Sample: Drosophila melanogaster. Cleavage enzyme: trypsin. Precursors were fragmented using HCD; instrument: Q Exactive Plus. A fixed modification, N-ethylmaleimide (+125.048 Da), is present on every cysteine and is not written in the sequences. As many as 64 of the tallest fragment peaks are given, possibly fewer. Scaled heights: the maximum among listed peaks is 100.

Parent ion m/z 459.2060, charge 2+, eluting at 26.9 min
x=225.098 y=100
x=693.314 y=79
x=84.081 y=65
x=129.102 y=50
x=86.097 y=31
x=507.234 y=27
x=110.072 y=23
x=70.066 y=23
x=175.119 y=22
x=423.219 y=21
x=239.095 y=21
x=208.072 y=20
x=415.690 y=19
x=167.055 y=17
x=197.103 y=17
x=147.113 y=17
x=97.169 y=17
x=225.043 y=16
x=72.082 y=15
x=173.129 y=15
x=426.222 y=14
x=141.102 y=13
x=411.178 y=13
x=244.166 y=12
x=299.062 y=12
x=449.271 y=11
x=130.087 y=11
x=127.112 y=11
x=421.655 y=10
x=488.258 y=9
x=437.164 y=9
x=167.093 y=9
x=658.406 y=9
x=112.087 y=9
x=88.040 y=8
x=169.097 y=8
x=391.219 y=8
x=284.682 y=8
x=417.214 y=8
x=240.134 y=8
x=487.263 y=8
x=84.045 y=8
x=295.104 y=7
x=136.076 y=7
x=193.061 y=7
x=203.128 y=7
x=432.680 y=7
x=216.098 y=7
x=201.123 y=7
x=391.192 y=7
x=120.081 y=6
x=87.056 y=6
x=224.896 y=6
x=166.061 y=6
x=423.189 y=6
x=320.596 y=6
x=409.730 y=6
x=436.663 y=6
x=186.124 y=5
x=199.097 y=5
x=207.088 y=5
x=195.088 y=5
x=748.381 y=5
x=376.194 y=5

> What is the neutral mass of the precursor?
Mass (neutral) 916.397 Da, computed as (m/z − 1.00728) × 2.

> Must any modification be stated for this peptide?
No modifications to list.

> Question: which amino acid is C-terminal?
It is arginine (R).

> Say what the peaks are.
175.119 is y1 +R; 376.194 is y3 +NS; 507.234 is y4 +M; 693.314 is y5 +W; 415.690 is y6++ +H; 225.098 is b2 +SH; 411.178 is b3 +W; 207.088 is b2-H2O; 197.103 is a2; 87.056 is imm. N; 110.072 is imm. H; 112.087 is imm. R-NH3

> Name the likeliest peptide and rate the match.
SHWMNSR
Confidence: 0.98

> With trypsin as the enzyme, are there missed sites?
Missed cleavages: none.

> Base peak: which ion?
The signal at m/z 225.098 is annotated b2: the first 2 residues (SH), charge 1+.

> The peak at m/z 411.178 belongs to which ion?
m/z: 411.178 | Ion: b3 | Description: the first 3 residues (SHW), charge 1+